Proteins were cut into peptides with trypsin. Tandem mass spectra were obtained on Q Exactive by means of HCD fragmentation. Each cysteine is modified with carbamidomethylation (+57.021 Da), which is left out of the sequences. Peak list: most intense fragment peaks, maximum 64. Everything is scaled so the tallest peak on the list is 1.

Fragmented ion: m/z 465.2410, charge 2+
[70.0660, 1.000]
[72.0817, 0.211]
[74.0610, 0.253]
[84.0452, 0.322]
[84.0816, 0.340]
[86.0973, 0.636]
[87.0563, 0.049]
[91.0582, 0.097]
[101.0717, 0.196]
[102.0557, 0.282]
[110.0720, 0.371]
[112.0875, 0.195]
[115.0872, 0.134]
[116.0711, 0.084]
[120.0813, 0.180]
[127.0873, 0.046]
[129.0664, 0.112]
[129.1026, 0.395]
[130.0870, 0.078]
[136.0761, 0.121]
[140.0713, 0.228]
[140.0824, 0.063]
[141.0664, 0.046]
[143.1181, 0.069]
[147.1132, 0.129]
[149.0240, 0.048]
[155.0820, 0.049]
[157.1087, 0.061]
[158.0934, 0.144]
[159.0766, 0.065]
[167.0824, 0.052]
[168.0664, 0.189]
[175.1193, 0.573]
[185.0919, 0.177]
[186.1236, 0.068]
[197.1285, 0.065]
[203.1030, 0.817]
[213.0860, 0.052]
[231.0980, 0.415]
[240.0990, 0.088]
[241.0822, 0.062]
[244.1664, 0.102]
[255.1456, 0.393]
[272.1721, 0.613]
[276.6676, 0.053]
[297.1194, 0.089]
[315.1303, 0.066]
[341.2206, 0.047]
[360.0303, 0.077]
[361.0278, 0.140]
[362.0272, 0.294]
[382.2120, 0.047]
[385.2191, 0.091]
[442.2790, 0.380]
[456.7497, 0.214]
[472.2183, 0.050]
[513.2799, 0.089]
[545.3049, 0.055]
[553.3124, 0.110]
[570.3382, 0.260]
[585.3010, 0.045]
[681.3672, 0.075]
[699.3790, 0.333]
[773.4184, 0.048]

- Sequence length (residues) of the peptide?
  It has 8 residues.

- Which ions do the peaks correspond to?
  70.0660 → imm P
74.0610 → a1
84.0452 → imm E-H2O
86.0973 → imm L/I
101.0717 → imm Q
102.0557 → imm E
112.0875 → imm R-NH3
157.1087 → y1-H2O
158.0934 → y1-NH3
175.1193 → y1
203.1030 → a2
213.0860 → b2-H2O
231.0980 → b2
255.1456 → y2-NH3
272.1721 → y2
297.1194 → int EQG-H2O
315.1303 → int EQG
442.2790 → y4
553.3124 → y5-NH3
570.3382 → y5
681.3672 → y6-H2O
699.3790 → y6

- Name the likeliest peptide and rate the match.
  TEEQGIPR [confident]

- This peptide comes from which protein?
  Apoptotic chromatin condensation inducer in the nucleus (ACIN1, Q9UKV3), residues 1108 to 1115.

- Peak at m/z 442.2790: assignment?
  The m/z 442.2790 peak is y4, meaning the last 4 residues (GIPR), charge 1+.

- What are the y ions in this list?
  y1, y2, y4, y5 and y6.